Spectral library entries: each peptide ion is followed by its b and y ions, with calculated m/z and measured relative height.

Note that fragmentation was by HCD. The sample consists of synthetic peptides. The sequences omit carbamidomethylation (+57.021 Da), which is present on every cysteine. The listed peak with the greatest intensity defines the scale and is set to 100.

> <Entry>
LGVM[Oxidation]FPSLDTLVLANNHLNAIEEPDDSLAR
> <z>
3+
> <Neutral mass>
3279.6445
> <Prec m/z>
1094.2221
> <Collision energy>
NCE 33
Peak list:
171.113;14 (b2)
175.119;24 (y1)
246.156;7 (y2)
270.181;73 (b3)
359.240;4 (y3)
417.217;74 (b4)
446.272;83 (y4)
561.299;56 (y5)
564.285;20 (b5)
665.318;3 (y12 2+)
676.326;3 (y6)
773.379;100 (y7)
790.389;7 (y14 2+)
847.411;4 (y15 2+)
902.421;47 (y8)
904.432;12 (y16 2+)
939.951;15 (y17 2+)
976.519;7 (b18 2+)
996.493;26 (y18 2+)
1031.464;56 (y9)
1046.027;17 (y19 2+)
1102.569;7 (y20 2+)
1144.548;42 (y10)
1153.093;14 (y21 2+)
1210.606;13 (y22 2+)
1215.585;34 (y11)
1267.148;7 (y23 2+)
1310.664;5 (y24 2+)
1329.628;78 (y12)
1359.191;74 (y25 2+)
1360.684;36 (b25 2+)
1432.725;21 (y26 2+)
1442.712;48 (y13)
1579.771;24 (y14)
1693.814;13 (y15)
1807.857;21 (y16)
1878.894;22 (y17)
1991.978;14 (y18)
$$$$

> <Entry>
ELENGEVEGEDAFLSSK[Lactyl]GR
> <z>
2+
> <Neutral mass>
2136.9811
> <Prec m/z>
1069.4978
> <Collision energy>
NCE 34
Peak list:
175.119;100 (y1)
232.140;23 (y2)
243.134;36 (b2)
519.289;53 (y4)
606.321;78 (y5)
866.473;34 (y7)
937.510;61 (y8)
1052.537;43 (y9)
1238.601;90 (y11)
1367.644;58 (y12)
$$$$

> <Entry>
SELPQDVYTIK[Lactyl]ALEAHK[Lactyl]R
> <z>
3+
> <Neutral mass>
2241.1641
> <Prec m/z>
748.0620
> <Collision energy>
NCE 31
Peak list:
175.119;64 (y1)
217.082;100 (b2)
292.169;2 (y4 2+)
330.166;12 (b3)
375.235;6 (y2)
448.751;1 (y7 2+)
512.294;11 (y3)
548.809;7 (y8 2+)
555.277;6 (b5)
583.331;24 (y4)
605.351;6 (y9 2+)
673.846;1 (b11 2+)
709.364;10 (b12 2+)
712.374;24 (y5)
737.407;16 (y11 2+)
769.373;1 (b7)
786.941;8 (y12 2+)
825.458;21 (y6)
830.427;1 (b14 2+)
844.454;16 (y13 2+)
896.495;17 (y7)
908.484;2 (y14 2+)
932.436;1 (b8)
934.475;1 (b16 2+)
957.010;24 (y15 2+)
1013.552;7 (y16 2+)
1034.533;1 (b17 2+)
1096.611;16 (y8)
1310.743;11 (y10)
1473.806;6 (y11)
1687.901;1 (y13)
1730.885;1 (b15)
$$$$

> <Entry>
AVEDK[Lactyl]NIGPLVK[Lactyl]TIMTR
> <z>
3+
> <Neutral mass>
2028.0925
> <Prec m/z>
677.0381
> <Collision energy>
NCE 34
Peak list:
171.113;28 (b2)
175.119;45 (y1)
276.167;18 (y2)
311.173;6 (y5 2+)
365.174;6 (b6 2+)
407.207;31 (y3)
411.231;7 (y6 2+)
450.227;5 (b8 2+)
460.765;6 (y7 2+)
520.291;31 (y4)
565.834;15 (y9 2+)
615.298;5 (b5)
621.339;87 (y5)
729.341;22 (b6)
821.455;100 (y6)
842.425;18 (b7)
899.447;19 (b8)
920.523;53 (y7)
1033.607;14 (y8)
1130.660;25 (y9)
1187.682;30 (y10)
$$$$

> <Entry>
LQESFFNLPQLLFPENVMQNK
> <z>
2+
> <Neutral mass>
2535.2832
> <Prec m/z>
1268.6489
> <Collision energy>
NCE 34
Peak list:
147.113;7 (y1)
242.150;20 (b2)
261.156;12 (y2)
371.193;7 (b3)
389.214;7 (y3)
520.255;16 (y4)
619.323;11 (y5)
733.366;12 (y6)
959.461;100 (y8)
1106.530;35 (y9)
1219.614;12 (y10)
1332.698;12 (y11)
1557.809;32 (y13)
$$$$

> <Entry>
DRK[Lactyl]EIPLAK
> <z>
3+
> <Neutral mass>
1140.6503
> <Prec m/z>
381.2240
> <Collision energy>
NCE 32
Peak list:
147.113;22 (y1)
214.647;35 (y4 2+)
218.150;38 (y2)
236.629;4 (b3 2+)
272.135;7 (b2)
301.151;18 (b4 2+)
331.234;17 (y3)
357.693;2 (b5 2+)
406.219;1 (b6 2+)
428.287;100 (y4)
435.768;1 (y7 2+)
472.251;20 (b3)
513.819;1 (y8 2+)
541.371;3 (y5)
601.294;98 (b4)
670.413;1 (y6)
714.378;13 (b5)
$$$$

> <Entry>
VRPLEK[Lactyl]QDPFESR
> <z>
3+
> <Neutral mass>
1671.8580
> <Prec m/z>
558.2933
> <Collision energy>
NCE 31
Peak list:
175.119;22 (y1)
256.177;26 (b2)
262.151;15 (y2)
269.635;2 (y4 2+)
298.182;1 (b5 2+)
318.161;22 (y5 2+)
353.230;2 (b3)
375.674;6 (y6 2+)
391.194;9 (y3)
398.240;16 (b6 2+)
462.269;3 (b7 2+)
466.314;12 (b4)
538.262;7 (y4)
595.356;24 (b5)
635.315;100 (y5)
706.364;2 (b11 2+)
709.352;3 (y11 2+)
750.342;13 (y6)
795.472;12 (b6)
878.400;7 (y7)
923.531;2 (b7)
1038.558;10 (b8)
$$$$

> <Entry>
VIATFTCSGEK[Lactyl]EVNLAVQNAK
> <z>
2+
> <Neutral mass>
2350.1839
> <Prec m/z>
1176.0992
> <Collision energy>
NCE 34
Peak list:
147.113;19 (y1)
213.160;100 (b2)
284.197;37 (b3)
332.193;52 (y3)
460.251;65 (y4)
559.320;74 (y5)
630.357;70 (y6)
633.361;35 (b6)
743.441;41 (y7)
857.484;66 (y8)
956.552;46 (y9)
1085.595;34 (y10)
1471.775;29 (y13)
$$$$

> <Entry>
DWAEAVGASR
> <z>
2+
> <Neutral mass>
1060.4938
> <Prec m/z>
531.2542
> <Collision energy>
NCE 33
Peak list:
175.119;19 (y1)
262.151;4 (y2)
302.114;47 (b2)
333.188;3 (y3)
373.151;13 (b3)
390.210;38 (y4)
489.278;26 (y5)
502.193;4 (b4)
560.315;48 (y6)
573.230;3 (b5)
689.358;52 (y7)
760.395;100 (y8)
$$$$

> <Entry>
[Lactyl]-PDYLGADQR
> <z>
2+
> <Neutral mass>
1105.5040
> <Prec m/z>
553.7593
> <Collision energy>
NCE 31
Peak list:
170.081;46 (b1)
175.119;49 (y1)
285.108;42 (b2)
303.178;93 (y2)
418.204;3 (y3)
448.171;29 (b3)
489.242;8 (y4)
546.263;100 (y5)
561.255;1 (b4)
659.347;35 (y6)
822.410;28 (y7)
937.437;30 (y8)
$$$$